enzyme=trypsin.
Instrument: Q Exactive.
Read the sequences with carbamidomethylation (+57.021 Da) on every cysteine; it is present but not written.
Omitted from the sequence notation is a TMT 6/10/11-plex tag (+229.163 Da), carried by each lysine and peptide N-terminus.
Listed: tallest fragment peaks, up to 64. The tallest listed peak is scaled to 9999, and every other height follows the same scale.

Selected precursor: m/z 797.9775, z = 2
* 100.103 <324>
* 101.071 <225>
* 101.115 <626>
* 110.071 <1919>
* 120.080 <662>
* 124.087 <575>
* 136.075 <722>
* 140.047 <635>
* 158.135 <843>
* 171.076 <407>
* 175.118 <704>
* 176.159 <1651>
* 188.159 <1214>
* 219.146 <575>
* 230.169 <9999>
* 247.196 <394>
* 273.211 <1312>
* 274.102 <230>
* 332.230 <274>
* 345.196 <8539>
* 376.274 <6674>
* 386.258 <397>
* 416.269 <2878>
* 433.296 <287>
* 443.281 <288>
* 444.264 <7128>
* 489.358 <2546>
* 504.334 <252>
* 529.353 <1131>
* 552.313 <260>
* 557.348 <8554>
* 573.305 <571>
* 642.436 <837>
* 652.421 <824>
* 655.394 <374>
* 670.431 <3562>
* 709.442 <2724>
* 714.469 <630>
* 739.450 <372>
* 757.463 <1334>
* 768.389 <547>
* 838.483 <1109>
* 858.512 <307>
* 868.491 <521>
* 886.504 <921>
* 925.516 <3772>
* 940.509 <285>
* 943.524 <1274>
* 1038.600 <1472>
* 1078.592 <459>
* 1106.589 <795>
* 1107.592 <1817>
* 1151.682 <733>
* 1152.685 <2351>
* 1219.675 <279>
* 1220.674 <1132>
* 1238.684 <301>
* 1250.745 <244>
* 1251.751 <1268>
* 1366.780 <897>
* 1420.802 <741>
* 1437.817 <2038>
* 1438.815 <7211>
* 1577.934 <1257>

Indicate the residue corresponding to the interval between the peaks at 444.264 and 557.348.
Measured gap 113.084 versus residue mass 113.084: a match to leucine or isoleucine (L/I).

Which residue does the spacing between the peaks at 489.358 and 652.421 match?
Spacing 163.063 -> tyrosine (Y), residue mass 163.063.

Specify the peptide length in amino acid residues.
10 residues.

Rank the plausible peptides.
* DVLISEGYLK: 0.99

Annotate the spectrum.
136.075 is Y immonium, 230.169 is whole tag, 274.102 is internal SEG, 345.196 is b1, 376.274 is y1, 416.269 is a2, 444.264 is b2, 489.358 is y2, 529.353 is a3, 557.348 is b3, 642.436 is a4, 652.421 is y3, 670.431 is b4, 709.442 is y4, 739.450 is b5-H2O, 757.463 is b5, 838.483 is y5, 858.512 is a6, 868.491 is b6-H2O, 886.504 is b6, 925.516 is y6, 943.524 is b7, 1038.600 is y7, 1078.592 is a8, 1106.589 is b8, 1151.682 is y8, 1219.675 is b9, 1250.745 is y9

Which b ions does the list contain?
b1, b2, b3, b4, b5, b6, b7, b8 and b9.

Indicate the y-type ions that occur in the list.
y1, y2, y3, y4, y5, y6, y7, y8 and y9.

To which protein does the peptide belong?
Acyl-CoA synthetase short-chain family member 3, mitochondrial (NEMVEDRAFT_v1g158601, A7RH51), residues 675 to 684.